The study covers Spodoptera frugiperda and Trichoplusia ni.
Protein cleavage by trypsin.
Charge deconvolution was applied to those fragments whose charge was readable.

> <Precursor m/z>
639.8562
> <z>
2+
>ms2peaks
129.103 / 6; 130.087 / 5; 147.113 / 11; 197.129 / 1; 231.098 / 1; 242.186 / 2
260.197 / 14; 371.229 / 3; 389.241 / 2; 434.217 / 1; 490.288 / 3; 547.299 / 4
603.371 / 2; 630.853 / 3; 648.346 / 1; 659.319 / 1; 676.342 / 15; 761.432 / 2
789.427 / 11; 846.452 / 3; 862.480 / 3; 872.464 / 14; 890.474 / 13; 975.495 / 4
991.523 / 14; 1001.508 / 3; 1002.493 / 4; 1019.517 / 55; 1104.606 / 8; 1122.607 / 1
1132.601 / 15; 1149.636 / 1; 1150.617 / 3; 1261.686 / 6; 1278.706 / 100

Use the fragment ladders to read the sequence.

The precursor has m/z 639.8562 and charge 2+, which gives a neutral mass of 1277.698 Da.

We read the y series from the C-terminus, starting from water plus a proton (19.018):
y1 147.113: +128.095 = K
y2 260.197: +113.084 = L/I
y3 389.241: +129.044 = E
y4 490.288: +101.047 = T
y5 603.371: +113.083 = L/I
y 1122.607: +519.236 = a gap, not read here
MH+ - last y ion: 156.10 = R

b series, N-terminal residue first, counted from a proton (1.007):
b 434.217: +433.210 = a gap, not read here
b 547.299: +113.082 = L/I
b 676.342: +129.043 = E
b 789.427: +113.085 = L/I
b 890.474: +101.047 = T
b 1019.517: +129.043 = E
b 1132.601: +113.084 = L/I
(MH+ - H2O) less the final b ion: 128.09 = K

Joining the ladders at b 434.217 and y 1122.607: 277.11 = a gap that could be N + Y

Result: R[277.11 Da]LELTELK, incomplete where a mass is shown. Leu and Ile weigh the same, so both are written L.

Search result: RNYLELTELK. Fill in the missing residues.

The gap of 277.11 is NY, calculated 277.106.
Total: 1277.698 Da calculated, 1277.698 Da from the precursor.

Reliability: firm, 99%
Matched peaks:
m/z 1278.706: precursor
m/z 1019.517: b8
m/z 676.342: b5
m/z 1132.601: b9
m/z 260.197: y2
m/z 872.464: b7-H2O
m/z 991.523: a8
m/z 890.474: b7
m/z 147.113: y1
m/z 789.427: b6
m/z 1104.606: a9
m/z 129.103: y1-H2O
m/z 130.087: y1-NH3
m/z 547.299: b4
m/z 1002.493: b8-NH3
m/z 1001.508: b8-H2O
m/z 371.229: y3-H2O
m/z 862.480: a7
m/z 490.288: y4
m/z 630.853: precursor-H2O++
m/z 603.371: y5
m/z 761.432: a6
m/z 242.186: y2-H2O
m/z 389.241: y3
m/z 231.098: int. TE
m/z 648.346: a5
m/z 659.319: b5-NH3
m/z 434.217: b3
m/z 1122.607: y9